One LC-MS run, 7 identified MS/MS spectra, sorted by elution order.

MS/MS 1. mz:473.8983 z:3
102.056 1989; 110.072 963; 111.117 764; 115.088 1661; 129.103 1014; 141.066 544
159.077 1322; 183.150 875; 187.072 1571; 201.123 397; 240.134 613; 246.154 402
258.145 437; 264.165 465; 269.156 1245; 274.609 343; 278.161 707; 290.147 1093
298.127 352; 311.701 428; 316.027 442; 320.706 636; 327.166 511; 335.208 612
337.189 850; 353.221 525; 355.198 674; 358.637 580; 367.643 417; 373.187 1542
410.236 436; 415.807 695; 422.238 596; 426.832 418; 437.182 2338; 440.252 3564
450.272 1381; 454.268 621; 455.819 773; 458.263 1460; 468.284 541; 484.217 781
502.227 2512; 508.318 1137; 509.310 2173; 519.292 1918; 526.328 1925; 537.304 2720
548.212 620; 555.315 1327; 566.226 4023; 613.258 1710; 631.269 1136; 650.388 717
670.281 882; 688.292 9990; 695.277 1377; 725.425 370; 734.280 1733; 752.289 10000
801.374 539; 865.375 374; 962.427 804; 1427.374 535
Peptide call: EKLSPLGEEM[Oxidation]RD (prob. 99%)
Theoretical neutral mass: 1418.6711 Da | Matched intensity: 66% | Neutral mass: 1418.673 Da
Ions assigned: 102.056 [a(1)], 159.077 [int GE-CO], 187.072 [int GE], 201.123 [int LS], 240.134 [b(2)-H2O], 258.145 [b(2)], 269.156 [b(5)-H2O²⁺], 274.609 [y(4)-H2O²⁺], 278.161 [b(5)²⁺], 290.147 [y(2)], 353.221 [b(3)-H2O], 355.198 [int SPLG], 367.643 [y(6)-H2O²⁺], 373.187 [y(3)-CH4SO], 437.182 [y(3)], 440.252 [b(4)-H2O], 458.263 [b(4)], 502.227 [y(4)-CH4SO], 537.304 [b(5)-H2O], 548.212 [y(4)-H2O], 555.315 [b(5)], 566.226 [y(4)], 631.269 [y(5)-CH4SO], 650.388 [b(6)-H2O], 688.292 [y(6)-CH4SO], 725.425 [b(7)], 734.280 [y(6)-H2O], 752.289 [y(6)], 801.374 [y(7)-CH4SO], 865.375 [y(7)], 962.427 [y(8)]

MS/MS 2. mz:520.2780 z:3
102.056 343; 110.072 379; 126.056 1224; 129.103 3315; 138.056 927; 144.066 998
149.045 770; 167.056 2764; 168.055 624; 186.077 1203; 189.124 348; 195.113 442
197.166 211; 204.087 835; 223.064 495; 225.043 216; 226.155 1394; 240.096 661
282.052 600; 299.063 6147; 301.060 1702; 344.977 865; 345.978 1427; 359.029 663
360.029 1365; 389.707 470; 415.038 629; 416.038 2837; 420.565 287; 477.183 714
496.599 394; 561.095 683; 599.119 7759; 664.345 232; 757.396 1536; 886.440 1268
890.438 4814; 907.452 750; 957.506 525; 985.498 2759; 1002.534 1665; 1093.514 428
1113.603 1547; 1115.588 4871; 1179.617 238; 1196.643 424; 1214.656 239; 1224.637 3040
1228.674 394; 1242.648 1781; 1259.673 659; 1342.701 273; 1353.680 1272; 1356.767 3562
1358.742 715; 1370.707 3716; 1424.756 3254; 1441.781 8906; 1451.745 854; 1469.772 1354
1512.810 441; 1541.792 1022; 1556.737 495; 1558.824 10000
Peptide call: TRDRLDEVKEQVA (prob. 90%)
Theoretical neutral mass: 1557.8111 Da | Matched intensity: 36% | Neutral mass: 1557.812 Da
Ions assigned: 102.056 [imm(E)], 189.124 [y(2)], 757.396 [b(6)], 886.440 [b(7)], 957.506 [a(8)], 985.498 [b(8)], 1113.603 [b(9)], 1214.656 [a(10)], 1224.637 [b(10)-H2O], 1242.648 [b(10)], 1342.701 [a(11)], 1353.680 [b(11)-NH3], 1370.707 [b(11)], 1441.781 [a(12)], 1469.772 [b(12)], 1558.824 [parent]

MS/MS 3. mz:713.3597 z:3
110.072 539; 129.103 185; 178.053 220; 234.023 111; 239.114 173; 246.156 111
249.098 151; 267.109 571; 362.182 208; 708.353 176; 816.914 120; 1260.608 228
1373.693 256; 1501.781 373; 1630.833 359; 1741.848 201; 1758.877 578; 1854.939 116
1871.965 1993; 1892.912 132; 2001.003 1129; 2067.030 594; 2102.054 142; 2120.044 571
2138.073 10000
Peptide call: HELQEKLSPLGEEMRDRA (prob. 90%)
Theoretical neutral mass: 2137.0586 Da | Matched intensity: 89% | Neutral mass: 2137.057 Da
Ions assigned: 110.072 [imm(H)], 239.114 [a(2)], 246.156 [y(2)], 249.098 [b(2)-H2O], 267.109 [b(2)], 362.182 [b(3)-H2O], 1260.608 [y(11)], 1373.693 [y(12)], 1501.781 [y(13)], 1630.833 [y(14)], 1741.848 [y(15)-NH3], 1758.877 [y(15)], 1854.939 [y(16)-NH3], 1871.965 [y(16)], 1892.912 [b(16)], 2001.003 [y(17)], 2138.073 [parent]

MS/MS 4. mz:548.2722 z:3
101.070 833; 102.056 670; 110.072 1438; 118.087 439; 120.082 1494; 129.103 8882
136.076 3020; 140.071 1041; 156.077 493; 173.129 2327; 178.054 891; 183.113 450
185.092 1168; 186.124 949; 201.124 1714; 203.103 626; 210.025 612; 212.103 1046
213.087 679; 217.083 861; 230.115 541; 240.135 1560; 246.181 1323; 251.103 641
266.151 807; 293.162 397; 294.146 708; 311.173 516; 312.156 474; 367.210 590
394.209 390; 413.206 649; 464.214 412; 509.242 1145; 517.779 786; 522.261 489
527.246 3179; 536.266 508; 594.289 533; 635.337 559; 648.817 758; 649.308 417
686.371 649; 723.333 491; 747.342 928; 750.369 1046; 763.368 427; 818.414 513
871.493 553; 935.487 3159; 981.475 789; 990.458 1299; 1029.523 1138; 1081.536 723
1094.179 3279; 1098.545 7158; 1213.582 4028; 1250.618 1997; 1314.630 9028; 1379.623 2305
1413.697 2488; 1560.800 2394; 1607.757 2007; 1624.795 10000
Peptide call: QTVTDYGKDLM[Oxidation]EKV (prob. 99%)
Theoretical neutral mass: 1641.7920 Da | Matched intensity: 54% | Neutral mass: 1641.795 Da
Ions assigned: 101.070 [a(1)], 102.056 [imm(E)], 118.087 [y(1)], 136.076 [imm(Y)], 173.129 [int TV-CO], 183.113 [int TV-H2O], 186.124 [int GK], 201.124 [int TV], 212.103 [b(2)-H2O], 213.087 [b(2)-NH3], 217.083 [int TD], 230.115 [b(2)], 246.181 [y(2)], 311.173 [b(3)-H2O], 312.156 [b(3)-NH3], 413.206 [b(4)-NH3], 464.214 [int DYGK], 522.261 [y(4)], 527.246 [b(5)-H2O], 635.337 [y(5)], 648.817 [y(11)-H2O²⁺], 649.308 [y(11)-NH3²⁺], 686.371 [y(6)-CH4SO], 747.342 [b(7)-H2O], 750.369 [y(6)], 763.368 [b(13)²⁺], 871.493 [y(8)-CH4SO], 935.487 [y(8)], 990.458 [b(9)-H2O], 1081.536 [y(9)-NH3], 1098.545 [y(9)], 1213.582 [y(10)], 1314.630 [y(11)], 1379.623 [b(12)-H2O], 1413.697 [y(12)]

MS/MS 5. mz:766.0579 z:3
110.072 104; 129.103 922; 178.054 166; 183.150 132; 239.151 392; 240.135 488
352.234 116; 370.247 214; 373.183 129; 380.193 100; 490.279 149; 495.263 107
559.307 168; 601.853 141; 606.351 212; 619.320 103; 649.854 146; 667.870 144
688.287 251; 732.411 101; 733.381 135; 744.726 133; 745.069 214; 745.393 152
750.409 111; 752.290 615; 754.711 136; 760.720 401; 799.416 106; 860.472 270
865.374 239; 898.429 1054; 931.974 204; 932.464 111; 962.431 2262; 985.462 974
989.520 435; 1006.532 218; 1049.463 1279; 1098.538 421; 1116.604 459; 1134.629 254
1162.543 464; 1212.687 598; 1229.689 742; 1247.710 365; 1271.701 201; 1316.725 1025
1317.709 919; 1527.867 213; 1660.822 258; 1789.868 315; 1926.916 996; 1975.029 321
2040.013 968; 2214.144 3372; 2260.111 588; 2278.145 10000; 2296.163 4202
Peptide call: QKLHELQEKLSPLGEEM[Oxidation]RD (prob. 99%)
Theoretical neutral mass: 2295.1529 Da | Matched intensity: 50% | Neutral mass: 2295.152 Da
Ions assigned: 110.072 [imm(H)], 239.151 [b(2)-H2O], 240.135 [b(2)-NH3], 352.234 [b(3)-H2O], 370.247 [b(3)], 373.183 [y(3)-CH4SO], 380.193 [int LHE], 490.279 [b(4)-NH3], 559.307 [b(9)-NH3²⁺], 619.320 [b(5)-NH3], 667.870 [b(11)²⁺], 688.287 [y(6)-CH4SO], 732.411 [b(6)-NH3], 744.726 [parent-CH4SO³⁺], 752.290 [y(6)], 860.472 [b(7)-NH3], 865.374 [y(7)], 898.429 [y(8)-CH4SO], 962.431 [y(8)], 985.462 [y(9)-CH4SO], 1006.532 [b(8)], 1049.463 [y(9)], 1098.538 [y(10)-CH4SO], 1134.629 [b(9)], 1162.543 [y(10)], 1247.710 [b(10)], 1316.725 [b(11)-H2O], 1317.709 [b(11)-NH3], 1527.867 [b(13)-NH3], 1660.822 [y(14)], 1789.868 [y(15)], 1926.916 [y(16)], 2040.013 [y(17)], 2296.163 [parent]

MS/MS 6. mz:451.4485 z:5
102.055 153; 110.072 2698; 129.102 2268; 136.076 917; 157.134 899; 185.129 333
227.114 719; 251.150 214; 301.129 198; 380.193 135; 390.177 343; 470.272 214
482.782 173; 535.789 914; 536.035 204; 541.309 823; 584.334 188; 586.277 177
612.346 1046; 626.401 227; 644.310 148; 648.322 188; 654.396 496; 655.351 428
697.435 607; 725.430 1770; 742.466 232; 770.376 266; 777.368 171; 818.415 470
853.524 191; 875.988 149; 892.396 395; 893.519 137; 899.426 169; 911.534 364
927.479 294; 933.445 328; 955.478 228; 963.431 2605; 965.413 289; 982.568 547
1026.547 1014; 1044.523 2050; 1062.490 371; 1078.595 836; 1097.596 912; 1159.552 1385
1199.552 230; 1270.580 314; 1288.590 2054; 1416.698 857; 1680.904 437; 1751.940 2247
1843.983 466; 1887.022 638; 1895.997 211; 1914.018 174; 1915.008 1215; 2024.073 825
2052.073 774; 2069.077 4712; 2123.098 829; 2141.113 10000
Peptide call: LAARLEALKENGGARLAEYHA (prob. 90%)
Theoretical neutral mass: 2252.2026 Da | Matched intensity: 33% | Neutral mass: 2252.206 Da
Ions assigned: 102.055 [imm(E)], 110.072 [imm(H)], 136.076 [imm(Y)], 157.134 [a(2)], 185.129 [b(2)], 227.114 [y(2)], 390.177 [y(3)], 470.272 [int ARLE], 626.401 [a(6)], 644.310 [y(12)²⁺], 654.396 [b(6)], 697.435 [a(7)], 725.430 [b(7)], 1044.523 [y(10)], 1270.580 [y(12)-NH3], 2052.073 [y(19)-NH3], 2069.077 [y(19)], 2123.098 [y(20)-NH3]

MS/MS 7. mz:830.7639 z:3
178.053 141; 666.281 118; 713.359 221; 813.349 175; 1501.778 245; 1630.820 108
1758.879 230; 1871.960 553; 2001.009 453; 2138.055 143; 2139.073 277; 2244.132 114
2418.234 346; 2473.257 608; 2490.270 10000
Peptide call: [Gln->pyro-Glu]-QKLHELQEKLSPLGEEMRDRA (prob. 90%)
Theoretical neutral mass: 2489.2697 Da | Matched intensity: 89% | Neutral mass: 2489.270 Da
Ions assigned: 713.359 [y(18)³⁺], 1501.778 [y(13)], 1630.820 [y(14)], 1758.879 [y(15)], 1871.960 [y(16)], 2001.009 [y(17)], 2138.055 [y(18)], 2139.073 [y(18) isotope], 2490.270 [parent]

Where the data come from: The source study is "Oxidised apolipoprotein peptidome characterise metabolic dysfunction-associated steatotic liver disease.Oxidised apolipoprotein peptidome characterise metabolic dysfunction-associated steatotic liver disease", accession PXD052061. Origin (species): Homo sapiens. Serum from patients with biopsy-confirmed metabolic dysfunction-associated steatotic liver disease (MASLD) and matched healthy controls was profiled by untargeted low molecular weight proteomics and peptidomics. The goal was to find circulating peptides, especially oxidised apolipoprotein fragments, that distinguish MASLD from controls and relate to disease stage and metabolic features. The sample: material: serum. Protease digestion: not performed. The instrument used was Q Exactive.